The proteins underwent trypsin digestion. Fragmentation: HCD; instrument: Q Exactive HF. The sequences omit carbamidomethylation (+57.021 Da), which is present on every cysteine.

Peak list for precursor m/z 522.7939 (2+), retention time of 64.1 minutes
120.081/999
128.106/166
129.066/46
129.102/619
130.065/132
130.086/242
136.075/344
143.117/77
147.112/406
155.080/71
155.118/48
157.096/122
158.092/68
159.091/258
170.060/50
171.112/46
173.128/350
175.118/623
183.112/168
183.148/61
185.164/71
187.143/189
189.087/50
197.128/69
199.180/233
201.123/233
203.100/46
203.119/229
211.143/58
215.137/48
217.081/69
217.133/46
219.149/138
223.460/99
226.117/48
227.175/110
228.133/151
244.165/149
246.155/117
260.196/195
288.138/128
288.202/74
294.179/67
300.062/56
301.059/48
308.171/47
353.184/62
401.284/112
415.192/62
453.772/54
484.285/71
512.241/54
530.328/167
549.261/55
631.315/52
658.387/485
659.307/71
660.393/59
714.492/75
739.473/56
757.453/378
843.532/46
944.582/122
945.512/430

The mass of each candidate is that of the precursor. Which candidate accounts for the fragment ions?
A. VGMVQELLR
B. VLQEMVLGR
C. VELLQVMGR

Candidate A. The counts of b and y ions that match are 9 for A, 2 for B and 2 for C.

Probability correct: 99%
Peak annotations:
a2+	129.102
b2+	157.096
y1-NH3+	158.092
y1+	175.118
b3+	288.138
y2+	288.202
y3+	401.284
y4+	530.328
y5+	658.387
y6+	757.453
y8+	945.512